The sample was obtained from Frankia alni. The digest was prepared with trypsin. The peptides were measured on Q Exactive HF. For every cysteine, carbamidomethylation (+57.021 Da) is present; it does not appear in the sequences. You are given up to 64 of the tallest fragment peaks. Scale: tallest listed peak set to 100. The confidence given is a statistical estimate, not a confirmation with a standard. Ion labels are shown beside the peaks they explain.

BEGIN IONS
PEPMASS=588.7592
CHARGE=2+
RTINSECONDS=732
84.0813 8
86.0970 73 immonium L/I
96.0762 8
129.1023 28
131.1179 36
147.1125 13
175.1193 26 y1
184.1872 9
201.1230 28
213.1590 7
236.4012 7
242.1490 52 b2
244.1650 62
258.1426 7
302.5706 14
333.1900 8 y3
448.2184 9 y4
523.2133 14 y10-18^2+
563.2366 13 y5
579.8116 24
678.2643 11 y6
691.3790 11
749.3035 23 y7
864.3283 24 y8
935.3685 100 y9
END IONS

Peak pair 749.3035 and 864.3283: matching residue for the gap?
Here the gap is 115.0248, a match for aspartate (D) with its residue mass of 115.0269.

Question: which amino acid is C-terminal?
R (arginine).

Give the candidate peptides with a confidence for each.
LQADADDDSAR [0.99]

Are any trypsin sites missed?
Missed cleavages: none.

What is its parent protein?
Histidine--tRNA ligase (hisS, Q0RDU0), residues 72 to 82.

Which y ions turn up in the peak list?
y1, y3, y4, y5, y6, y7, y8 and y9.